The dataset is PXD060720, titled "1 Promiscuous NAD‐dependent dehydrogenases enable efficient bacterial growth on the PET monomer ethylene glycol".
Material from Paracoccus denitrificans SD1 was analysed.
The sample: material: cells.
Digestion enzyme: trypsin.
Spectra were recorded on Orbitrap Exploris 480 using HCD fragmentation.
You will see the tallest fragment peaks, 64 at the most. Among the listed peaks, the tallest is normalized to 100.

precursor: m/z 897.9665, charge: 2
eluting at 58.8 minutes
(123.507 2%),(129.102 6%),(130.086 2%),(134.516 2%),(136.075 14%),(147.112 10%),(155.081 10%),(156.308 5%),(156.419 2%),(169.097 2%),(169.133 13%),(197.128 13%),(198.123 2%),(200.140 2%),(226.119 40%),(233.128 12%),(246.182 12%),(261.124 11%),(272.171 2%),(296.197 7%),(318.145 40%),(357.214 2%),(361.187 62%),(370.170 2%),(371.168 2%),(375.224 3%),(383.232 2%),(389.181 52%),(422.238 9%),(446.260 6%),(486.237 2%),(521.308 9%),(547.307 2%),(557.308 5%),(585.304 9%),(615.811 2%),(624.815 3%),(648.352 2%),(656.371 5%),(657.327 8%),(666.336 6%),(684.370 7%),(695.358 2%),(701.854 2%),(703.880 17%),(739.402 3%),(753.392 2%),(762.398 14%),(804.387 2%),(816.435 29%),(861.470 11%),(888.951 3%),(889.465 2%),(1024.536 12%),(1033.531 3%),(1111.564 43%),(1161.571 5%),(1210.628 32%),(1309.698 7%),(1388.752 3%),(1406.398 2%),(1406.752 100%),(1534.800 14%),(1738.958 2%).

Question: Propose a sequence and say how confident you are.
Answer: YPGAPVVSYVNTTAEVK 99%

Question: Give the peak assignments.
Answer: 147.112 -> y1+, 246.182 -> y2+, 375.224 -> y3+, 446.260 -> y4+, 547.307 -> y5+, 648.352 -> y6+, 762.398 -> y7+, 861.470 -> y8+, 1024.536 -> y9+, 1111.564 -> y10+, 1210.628 -> y11+, 1309.698 -> y12+, 1406.752 -> y13+, 703.880 -> y13++, 739.402 -> y14++, 1534.800 -> y15+, 816.435 -> y16++, 261.124 -> b2+, 318.145 -> b3+, 389.181 -> b4+, 486.237 -> b5+, 585.304 -> b6+, 684.370 -> b7+, 1033.531 -> b10+, 129.102 -> y1-H2O+, 130.086 -> y1-NH3+, 357.214 -> y3-H2O+, 422.238 -> y8-H2O++, 1388.752 -> y13-H2O+, 695.358 -> y13-NH3++, 371.168 -> b4-H2O+, 753.392 -> b8-H2O+, 233.128 -> a2+, 361.187 -> a4+, 557.308 -> a6+, 888.951 -> precursor-H2O++, 889.465 -> precursor-NH3++, 155.081 -> internal PG, 169.097 -> internal AP, 169.133 -> internal PV-CO, 197.128 -> internal PV, 226.119 -> internal PGA, 296.197 -> internal PVV, 521.308 -> internal PGAPVV, 136.075 -> Imm-Y

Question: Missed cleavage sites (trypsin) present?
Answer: Missed sites: 0.